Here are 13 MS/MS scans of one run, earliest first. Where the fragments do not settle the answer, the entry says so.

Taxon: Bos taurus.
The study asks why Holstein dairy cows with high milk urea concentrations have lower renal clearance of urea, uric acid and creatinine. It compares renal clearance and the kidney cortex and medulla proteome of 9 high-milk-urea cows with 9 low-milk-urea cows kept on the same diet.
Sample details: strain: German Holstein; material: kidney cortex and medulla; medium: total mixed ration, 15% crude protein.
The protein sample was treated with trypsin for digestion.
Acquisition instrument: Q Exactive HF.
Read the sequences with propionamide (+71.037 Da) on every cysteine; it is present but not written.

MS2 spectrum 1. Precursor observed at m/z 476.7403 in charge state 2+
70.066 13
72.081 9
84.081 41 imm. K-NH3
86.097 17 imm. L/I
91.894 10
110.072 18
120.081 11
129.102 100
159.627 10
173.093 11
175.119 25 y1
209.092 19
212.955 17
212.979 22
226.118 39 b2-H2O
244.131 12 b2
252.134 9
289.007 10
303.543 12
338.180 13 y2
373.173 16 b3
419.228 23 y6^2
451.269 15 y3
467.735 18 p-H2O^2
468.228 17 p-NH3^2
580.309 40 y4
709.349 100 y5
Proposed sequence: DKEELYR, 0.99

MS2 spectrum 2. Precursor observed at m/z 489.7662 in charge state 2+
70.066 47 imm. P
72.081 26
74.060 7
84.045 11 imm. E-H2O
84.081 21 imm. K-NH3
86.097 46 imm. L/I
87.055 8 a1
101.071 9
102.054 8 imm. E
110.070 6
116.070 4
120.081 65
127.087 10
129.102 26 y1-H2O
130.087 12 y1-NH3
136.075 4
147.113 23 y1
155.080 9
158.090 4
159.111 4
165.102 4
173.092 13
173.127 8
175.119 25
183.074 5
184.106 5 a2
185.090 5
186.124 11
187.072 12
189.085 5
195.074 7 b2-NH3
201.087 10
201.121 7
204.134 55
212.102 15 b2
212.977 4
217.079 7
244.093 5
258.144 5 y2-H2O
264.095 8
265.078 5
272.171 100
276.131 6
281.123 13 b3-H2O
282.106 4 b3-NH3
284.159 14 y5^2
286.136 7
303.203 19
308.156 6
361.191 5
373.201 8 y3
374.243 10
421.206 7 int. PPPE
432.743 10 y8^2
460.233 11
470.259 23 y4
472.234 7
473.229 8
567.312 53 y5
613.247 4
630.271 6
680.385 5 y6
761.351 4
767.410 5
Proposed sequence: NPSLPPPEK, 0.99

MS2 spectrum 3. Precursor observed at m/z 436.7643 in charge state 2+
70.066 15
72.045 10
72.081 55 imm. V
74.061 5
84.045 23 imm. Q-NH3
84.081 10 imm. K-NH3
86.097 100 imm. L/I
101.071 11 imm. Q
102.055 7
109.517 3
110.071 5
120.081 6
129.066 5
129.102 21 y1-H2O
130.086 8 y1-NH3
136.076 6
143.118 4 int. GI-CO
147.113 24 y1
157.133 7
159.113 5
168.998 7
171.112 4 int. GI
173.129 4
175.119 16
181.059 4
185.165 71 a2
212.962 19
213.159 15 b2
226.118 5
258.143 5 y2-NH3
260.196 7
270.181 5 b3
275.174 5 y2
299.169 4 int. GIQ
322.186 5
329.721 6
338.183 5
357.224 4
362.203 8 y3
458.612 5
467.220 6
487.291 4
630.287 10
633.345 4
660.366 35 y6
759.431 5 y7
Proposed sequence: LVGIQSQK, 0.99

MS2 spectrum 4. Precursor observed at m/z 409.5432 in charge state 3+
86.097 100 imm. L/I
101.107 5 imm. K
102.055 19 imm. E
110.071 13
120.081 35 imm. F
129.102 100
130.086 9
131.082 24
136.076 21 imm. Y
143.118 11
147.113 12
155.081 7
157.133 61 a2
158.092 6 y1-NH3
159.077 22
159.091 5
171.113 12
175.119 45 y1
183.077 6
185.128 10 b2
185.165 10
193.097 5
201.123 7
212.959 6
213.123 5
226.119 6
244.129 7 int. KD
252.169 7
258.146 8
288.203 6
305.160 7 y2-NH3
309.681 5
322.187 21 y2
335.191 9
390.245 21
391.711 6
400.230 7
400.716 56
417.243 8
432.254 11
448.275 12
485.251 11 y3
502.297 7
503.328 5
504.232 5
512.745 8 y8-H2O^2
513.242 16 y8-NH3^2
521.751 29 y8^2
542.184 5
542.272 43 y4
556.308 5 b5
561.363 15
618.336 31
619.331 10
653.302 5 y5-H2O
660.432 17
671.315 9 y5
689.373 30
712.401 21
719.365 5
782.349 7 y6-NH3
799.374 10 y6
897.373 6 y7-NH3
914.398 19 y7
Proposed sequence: AIKDQEGYFR, 0.99
Likely co-fragmented peptide: TGVLLTSK/2 at m/z 409.75, with y1 at 147.11; b2 at 159.08; b3 at 258.15; y3 at 335.19; y4 at 448.28; y5 at 561.36; y6 at 660.43

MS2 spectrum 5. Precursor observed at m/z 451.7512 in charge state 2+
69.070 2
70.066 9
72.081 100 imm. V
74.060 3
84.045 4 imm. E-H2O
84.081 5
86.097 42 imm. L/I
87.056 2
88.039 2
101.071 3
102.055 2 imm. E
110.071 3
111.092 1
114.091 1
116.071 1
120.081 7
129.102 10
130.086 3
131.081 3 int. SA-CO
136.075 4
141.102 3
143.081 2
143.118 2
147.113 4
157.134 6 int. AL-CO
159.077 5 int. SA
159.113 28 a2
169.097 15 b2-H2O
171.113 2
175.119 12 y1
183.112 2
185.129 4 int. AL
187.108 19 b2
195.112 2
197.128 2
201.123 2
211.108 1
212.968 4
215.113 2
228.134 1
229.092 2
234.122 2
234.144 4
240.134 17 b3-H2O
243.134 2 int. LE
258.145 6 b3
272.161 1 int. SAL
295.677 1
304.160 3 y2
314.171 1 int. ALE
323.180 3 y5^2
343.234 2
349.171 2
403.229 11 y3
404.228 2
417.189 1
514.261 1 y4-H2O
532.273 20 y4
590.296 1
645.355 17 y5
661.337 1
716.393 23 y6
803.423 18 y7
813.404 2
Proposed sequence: VSALEVER, 0.99

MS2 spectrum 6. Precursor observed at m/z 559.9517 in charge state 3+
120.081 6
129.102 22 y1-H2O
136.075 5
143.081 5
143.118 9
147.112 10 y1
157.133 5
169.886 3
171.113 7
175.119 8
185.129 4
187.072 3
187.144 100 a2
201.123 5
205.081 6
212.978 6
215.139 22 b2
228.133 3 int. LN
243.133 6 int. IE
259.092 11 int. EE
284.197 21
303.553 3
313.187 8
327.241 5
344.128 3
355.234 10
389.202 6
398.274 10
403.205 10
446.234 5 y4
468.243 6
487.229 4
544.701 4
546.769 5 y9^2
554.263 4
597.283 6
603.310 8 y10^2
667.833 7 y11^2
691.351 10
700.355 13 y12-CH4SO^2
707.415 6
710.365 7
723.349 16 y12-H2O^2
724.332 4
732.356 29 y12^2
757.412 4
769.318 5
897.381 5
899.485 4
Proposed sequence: TIEELEKEM(+15.99)LNGQK, 0.90

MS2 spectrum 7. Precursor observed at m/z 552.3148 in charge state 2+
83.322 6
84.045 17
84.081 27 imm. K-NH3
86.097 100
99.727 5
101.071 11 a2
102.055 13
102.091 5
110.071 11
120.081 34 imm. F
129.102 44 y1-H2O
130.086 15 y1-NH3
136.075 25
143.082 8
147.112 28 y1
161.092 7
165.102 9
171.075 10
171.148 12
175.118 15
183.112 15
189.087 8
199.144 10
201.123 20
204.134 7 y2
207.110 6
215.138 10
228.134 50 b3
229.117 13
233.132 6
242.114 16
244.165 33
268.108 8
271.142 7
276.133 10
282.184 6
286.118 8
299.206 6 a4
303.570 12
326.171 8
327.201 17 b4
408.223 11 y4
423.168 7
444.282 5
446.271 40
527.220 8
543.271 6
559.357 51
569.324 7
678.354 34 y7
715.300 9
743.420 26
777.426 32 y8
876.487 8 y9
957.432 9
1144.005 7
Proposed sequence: GAVVVGNVGFGK, 0.99

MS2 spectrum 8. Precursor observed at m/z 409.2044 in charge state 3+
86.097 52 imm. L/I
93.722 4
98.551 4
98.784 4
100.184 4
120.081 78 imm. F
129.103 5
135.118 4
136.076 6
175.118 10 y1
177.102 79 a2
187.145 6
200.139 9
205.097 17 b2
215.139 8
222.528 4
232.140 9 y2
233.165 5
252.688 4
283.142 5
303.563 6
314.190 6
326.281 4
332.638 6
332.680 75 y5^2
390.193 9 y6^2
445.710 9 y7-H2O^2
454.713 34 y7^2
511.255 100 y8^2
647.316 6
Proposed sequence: GFLEDFREGR, 0.99

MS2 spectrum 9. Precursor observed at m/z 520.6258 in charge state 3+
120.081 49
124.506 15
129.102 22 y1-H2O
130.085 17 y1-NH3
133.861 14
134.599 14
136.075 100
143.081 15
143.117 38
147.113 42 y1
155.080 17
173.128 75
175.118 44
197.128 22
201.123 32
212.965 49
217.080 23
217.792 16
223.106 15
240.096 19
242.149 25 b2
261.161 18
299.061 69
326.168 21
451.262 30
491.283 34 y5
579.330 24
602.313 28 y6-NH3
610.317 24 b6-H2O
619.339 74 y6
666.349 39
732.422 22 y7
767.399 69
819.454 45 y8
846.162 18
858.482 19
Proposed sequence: QLESLGISLQSSGIK, 0.90

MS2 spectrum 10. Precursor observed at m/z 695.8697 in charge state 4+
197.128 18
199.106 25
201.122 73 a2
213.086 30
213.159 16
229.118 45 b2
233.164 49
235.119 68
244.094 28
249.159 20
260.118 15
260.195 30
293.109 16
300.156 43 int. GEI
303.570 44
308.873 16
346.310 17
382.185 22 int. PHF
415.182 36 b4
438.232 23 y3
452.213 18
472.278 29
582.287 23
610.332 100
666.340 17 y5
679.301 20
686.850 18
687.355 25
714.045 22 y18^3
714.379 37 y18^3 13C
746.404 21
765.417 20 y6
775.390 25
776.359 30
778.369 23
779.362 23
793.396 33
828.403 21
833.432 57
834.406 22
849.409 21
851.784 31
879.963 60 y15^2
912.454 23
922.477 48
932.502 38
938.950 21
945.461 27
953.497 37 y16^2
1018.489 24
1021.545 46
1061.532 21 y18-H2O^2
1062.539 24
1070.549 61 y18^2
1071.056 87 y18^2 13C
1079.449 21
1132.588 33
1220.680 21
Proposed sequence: LDGEIIPHFPANQEVLNKVEVQYK, 0.90

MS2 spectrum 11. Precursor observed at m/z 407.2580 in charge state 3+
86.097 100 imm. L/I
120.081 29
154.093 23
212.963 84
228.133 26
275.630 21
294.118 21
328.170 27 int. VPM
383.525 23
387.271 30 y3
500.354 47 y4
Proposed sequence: VPVPMPVIVLR, 0.60; alternatively something unlisted, 0.40

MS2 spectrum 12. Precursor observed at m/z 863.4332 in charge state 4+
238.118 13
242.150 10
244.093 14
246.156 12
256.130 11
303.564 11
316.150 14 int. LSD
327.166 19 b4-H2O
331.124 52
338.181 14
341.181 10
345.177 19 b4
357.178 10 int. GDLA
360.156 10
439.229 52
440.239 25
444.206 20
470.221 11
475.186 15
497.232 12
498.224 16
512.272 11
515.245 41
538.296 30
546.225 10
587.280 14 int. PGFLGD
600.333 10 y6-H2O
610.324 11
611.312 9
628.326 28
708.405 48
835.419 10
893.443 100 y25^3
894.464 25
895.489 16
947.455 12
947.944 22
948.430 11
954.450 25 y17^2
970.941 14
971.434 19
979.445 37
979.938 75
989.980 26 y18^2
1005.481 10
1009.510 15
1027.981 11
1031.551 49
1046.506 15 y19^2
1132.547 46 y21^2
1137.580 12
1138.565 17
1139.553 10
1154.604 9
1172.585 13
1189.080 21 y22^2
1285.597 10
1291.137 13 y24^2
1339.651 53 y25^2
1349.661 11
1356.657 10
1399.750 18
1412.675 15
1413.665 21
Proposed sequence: GSVTLSDLPGFLGDLASEEDSIEKDKEEAAISK, 0.90
Likely co-fragmented peptide: SDQIALPDFNAGAM(+15.99)ENWGLVTYR/3 at m/z 862.08, with b3 at 331.12; y2 at 338.18; y3 at 439.23; b4 at 444.21; b5 at 515.25; y4 at 538.30; b6 at 628.33; y6 at 708.41

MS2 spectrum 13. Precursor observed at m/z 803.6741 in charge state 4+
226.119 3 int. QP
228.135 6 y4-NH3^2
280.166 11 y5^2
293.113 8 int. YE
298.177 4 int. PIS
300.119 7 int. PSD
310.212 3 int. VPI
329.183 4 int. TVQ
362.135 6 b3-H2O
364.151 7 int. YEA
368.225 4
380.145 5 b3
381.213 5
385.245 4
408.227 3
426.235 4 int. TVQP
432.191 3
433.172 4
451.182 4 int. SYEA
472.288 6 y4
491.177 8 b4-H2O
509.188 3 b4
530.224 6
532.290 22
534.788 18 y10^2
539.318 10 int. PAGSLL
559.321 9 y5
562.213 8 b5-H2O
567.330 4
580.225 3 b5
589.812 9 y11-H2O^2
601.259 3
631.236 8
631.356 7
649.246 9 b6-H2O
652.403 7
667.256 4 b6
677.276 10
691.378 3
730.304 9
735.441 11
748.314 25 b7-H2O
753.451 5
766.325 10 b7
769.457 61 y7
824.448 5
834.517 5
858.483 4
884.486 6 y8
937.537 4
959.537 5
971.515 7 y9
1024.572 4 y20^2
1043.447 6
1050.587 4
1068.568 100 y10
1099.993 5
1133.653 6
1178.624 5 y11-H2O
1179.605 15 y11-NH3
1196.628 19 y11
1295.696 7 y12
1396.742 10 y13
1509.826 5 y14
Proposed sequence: ESYEASVPISTPAGSLLLTVQPSDPLSSPLR, 0.99
Likely co-fragmented peptide: FDGALNVDLTEFQTNLVPYPR/3 at m/z 803.74, with y4 at 532.29; y5 at 631.36; y7 at 858.48; y8 at 959.54